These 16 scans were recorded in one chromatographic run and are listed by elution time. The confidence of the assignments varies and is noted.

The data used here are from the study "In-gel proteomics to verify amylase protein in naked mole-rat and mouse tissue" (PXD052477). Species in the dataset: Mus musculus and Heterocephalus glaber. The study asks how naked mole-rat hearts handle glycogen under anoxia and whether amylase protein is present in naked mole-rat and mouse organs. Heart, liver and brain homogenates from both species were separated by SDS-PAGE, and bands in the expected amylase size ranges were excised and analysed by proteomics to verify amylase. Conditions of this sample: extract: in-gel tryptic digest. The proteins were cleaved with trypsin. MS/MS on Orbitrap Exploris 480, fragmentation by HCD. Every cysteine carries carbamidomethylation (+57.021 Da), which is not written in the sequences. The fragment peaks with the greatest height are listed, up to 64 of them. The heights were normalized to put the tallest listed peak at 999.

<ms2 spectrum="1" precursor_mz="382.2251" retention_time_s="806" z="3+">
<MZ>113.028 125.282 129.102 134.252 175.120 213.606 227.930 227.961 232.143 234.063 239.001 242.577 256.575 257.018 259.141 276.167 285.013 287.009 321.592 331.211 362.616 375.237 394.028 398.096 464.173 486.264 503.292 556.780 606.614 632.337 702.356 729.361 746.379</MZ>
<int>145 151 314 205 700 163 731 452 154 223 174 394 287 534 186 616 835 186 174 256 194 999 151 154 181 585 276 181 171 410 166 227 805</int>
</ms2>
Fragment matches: none
Sequence: unidentified

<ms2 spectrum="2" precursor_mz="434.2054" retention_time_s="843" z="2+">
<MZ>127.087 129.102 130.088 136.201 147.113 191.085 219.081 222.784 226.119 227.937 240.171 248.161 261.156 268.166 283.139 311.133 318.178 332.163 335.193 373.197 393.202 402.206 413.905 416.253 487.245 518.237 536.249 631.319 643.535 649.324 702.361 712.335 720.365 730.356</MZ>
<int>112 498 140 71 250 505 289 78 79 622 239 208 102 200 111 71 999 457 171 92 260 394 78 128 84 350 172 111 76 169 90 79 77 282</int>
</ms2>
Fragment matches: y1-18 = 129.102; y1-17 = 130.088; y1 = 147.113; a2 = 191.085; b2 = 219.081; y2 = 248.161; b3-64 = 268.166; b3 = 332.163; precursor-64^2 = 402.206; y4-18 = 518.237; y4 = 536.249; y5-18 = 631.319; y5 = 649.324; y6-18 = 702.361; y6 = 720.365
Sequence: M(+15.99)ALQCTK
Estimated confidence: 75%
Not ruled out: something unlisted 25%

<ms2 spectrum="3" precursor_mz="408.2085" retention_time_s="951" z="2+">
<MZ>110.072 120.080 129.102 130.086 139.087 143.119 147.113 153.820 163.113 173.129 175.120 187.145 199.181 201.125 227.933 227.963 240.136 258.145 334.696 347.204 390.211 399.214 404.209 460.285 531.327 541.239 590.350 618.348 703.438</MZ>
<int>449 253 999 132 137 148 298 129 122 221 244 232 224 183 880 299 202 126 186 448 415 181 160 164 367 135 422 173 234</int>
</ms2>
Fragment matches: none
Sequence: no confident match

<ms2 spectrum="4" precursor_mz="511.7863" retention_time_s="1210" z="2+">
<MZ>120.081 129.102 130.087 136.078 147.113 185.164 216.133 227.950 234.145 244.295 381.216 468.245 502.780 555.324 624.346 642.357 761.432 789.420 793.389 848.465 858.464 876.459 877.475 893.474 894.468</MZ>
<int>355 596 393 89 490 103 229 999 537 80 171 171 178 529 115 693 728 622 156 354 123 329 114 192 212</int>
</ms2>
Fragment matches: none
Sequence: unknown

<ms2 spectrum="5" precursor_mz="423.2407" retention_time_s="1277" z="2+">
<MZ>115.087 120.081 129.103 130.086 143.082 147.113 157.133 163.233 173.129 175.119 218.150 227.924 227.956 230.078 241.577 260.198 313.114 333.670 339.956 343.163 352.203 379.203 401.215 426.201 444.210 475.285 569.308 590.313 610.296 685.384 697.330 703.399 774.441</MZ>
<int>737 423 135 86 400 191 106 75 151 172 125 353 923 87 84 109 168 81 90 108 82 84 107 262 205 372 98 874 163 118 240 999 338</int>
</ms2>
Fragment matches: a2 = 115.087; y1-18 = 129.103; y1-17 = 130.086; b2 = 143.082; y1 = 147.113; internal-DN = 230.078; y2 = 260.198; internal-LDN = 343.163; y6^2 = 352.203; y7-17^2 = 379.203; internal-LDNT = 444.210; y4 = 475.285; y5 = 590.313; y6-18 = 685.384; y6 = 703.399; y7 = 774.441
Sequence: AALDNTIK
Estimated confidence: 95%
Theoretical neutral mass: 844.4654 Da
Order not shown by the fragments: N5-T6

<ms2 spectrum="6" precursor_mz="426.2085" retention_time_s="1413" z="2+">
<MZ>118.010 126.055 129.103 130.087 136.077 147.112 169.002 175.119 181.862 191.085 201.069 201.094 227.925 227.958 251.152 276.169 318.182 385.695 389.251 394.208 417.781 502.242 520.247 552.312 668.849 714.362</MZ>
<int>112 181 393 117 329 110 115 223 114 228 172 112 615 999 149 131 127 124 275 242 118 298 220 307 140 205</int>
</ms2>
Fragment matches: none
Sequence: no confident match

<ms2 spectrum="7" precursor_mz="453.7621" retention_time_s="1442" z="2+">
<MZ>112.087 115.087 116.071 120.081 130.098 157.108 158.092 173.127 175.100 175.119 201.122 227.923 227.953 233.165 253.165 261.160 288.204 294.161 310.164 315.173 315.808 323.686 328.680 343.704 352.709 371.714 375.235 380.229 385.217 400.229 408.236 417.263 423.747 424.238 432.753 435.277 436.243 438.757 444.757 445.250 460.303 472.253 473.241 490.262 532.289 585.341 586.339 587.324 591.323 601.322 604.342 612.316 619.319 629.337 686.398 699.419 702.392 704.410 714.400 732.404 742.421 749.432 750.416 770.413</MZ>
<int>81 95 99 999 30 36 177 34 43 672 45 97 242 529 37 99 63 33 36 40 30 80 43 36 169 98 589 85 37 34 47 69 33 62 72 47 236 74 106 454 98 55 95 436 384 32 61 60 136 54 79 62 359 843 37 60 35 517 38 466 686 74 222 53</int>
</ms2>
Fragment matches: immonium R-17 = 112.087; immonium F = 120.081; y1-18 = 157.108; y1-17 = 158.092; internal-SL-28 = 173.127; y1 = 175.119; internal-SL = 201.122; a2 = 233.165; b2 = 261.160; y2 = 288.204; b5^2 = 310.164; y5-17^2 = 315.173; y5^2 = 323.686; y6-17^2 = 371.714; y3 = 375.235; y6^2 = 380.229; internal-LRD = 385.217; b3 = 417.263; precursor-18^2 = 444.757; precursor-17^2 = 445.250; y4-18 = 472.253; y4-17 = 473.241; y4 = 490.262; b4 = 532.289; a5 = 591.323; b5 = 619.319; y5-17 = 629.337; a6 = 704.410; b6-18 = 714.400; b6 = 732.404; y6-17 = 742.421
Sequence: FLRDSLR
Estimated confidence: 85%
Not ruled out: something unlisted 15%
Theoretical neutral mass: 905.5083 Da
Order not shown by the fragments: none

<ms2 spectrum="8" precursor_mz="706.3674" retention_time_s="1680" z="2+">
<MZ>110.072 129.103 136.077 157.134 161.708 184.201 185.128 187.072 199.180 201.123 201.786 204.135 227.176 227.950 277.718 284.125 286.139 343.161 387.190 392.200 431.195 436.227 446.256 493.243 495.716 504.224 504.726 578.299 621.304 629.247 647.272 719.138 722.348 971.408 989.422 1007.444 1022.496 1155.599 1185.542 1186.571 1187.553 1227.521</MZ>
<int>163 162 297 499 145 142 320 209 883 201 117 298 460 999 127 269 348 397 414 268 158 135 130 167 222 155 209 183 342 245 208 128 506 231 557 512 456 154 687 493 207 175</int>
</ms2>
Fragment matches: none
Sequence: unidentified

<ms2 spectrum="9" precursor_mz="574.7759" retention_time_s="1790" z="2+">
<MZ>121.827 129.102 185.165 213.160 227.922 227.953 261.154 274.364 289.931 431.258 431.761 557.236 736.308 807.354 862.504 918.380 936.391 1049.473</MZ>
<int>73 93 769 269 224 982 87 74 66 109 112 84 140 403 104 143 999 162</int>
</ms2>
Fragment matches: y1-18 = 129.102; a2 = 185.165; b2 = 213.160; y8-18 = 918.380; y8 = 936.391; y9 = 1049.473
Sequence: VLSENPMACK
Estimated confidence: 60%
Not ruled out: something unlisted 40%

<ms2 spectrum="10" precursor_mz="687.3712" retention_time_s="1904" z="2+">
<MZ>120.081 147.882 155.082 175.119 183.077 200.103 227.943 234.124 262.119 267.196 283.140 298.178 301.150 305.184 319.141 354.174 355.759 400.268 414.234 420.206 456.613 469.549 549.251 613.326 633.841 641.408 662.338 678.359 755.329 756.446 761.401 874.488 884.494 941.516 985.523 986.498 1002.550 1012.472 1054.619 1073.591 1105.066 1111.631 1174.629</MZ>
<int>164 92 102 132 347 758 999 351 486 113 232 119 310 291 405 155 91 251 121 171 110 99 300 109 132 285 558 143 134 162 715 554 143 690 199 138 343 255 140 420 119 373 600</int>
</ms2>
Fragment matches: none
Sequence: unidentified

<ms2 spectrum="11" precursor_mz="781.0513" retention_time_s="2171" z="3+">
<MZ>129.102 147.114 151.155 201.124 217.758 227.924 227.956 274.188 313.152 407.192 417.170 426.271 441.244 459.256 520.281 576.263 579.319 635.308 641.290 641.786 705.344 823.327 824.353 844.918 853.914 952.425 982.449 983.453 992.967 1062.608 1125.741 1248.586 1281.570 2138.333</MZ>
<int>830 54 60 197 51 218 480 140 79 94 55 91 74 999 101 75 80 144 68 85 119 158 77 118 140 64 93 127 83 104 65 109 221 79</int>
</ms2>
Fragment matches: none
Sequence: unidentified

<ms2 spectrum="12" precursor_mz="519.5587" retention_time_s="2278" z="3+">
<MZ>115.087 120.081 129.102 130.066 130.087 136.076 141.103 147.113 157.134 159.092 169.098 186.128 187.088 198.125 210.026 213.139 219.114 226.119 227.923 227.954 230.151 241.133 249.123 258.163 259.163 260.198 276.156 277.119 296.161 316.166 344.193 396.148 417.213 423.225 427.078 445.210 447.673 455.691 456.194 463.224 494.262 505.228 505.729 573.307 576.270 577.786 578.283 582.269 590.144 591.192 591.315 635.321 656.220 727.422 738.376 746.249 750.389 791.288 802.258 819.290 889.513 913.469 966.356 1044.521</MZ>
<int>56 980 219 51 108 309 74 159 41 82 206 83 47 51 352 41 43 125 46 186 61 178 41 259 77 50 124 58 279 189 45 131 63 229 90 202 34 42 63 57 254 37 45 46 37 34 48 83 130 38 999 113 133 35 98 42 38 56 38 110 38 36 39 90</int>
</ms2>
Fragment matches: none
Sequence: unknown

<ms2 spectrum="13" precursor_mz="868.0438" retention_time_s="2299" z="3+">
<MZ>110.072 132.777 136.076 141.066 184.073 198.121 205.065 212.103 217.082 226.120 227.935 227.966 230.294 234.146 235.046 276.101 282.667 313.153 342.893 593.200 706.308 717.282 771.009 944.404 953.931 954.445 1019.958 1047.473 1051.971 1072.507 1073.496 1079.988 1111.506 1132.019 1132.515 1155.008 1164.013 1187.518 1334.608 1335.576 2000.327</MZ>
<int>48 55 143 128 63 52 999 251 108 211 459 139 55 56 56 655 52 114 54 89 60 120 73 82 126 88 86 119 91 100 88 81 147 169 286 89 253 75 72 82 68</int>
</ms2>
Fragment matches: immonium H = 110.072; immonium Y = 136.076; b2-64 = 141.066; b2 = 205.065; b3-64 = 212.103; y2-18 = 217.082; internal-PQ = 226.120; b3 = 276.101; internal-PQS = 313.153; y6 = 593.200; y9 = 944.404; y10 = 1072.507; y21-64^2 = 1132.019; y21-64^2 isotope = 1132.515; y21-18^2 = 1155.008; y21^2 = 1164.013; y11 = 1187.518; y12 = 1334.608
Sequence: M(+15.99)GAPQSGM(+15.99)AEYLFDKHTLGDGEES
Estimated confidence: 90%
Theoretical neutral mass: 2601.0999 Da
Order not shown by the fragments: M1-G2, P4-L12, H16-L18, G19-S24

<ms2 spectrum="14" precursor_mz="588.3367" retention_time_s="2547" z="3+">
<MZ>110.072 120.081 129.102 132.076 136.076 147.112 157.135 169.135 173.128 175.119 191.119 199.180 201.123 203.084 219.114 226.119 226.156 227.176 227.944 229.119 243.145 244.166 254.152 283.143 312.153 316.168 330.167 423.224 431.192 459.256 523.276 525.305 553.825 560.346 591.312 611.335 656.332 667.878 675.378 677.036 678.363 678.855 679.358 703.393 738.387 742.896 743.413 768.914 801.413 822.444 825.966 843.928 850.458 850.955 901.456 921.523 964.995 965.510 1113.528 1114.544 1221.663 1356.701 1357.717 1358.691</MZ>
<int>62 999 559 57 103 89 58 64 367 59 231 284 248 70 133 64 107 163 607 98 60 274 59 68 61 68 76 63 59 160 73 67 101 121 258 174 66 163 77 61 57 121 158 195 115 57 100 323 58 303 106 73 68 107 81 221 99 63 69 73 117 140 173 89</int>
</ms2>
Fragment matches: none
Sequence: no peptide assigned

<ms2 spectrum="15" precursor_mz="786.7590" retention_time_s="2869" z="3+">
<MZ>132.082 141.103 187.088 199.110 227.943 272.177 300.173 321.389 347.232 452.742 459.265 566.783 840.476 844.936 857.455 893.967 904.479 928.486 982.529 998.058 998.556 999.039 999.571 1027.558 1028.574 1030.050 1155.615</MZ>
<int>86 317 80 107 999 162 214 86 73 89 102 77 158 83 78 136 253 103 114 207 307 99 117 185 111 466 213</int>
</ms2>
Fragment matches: a2 = 272.177; b2 = 300.173; y3 = 347.232; y8^2 = 452.742; y15^2 = 857.455; y8 = 904.479; y18^2 = 1030.050
Sequence: LWPTFSRPELVQPALEM(+15.99)SLK
Estimated confidence: 60%
Not ruled out: something unlisted 40%

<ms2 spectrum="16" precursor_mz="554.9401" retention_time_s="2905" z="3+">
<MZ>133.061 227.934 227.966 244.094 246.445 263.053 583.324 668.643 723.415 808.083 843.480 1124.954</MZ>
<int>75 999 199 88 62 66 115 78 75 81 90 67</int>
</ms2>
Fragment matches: b2 = 244.094; y5 = 583.324; y7 = 843.480
Sequence: DQWENFFIHGITR
Estimated confidence: 85%
Not ruled out: something unlisted 15%
Theoretical neutral mass: 1661.7950 Da
Order not shown by the fragments: D1-Q2, W3-F6, F7-I8, H9-R13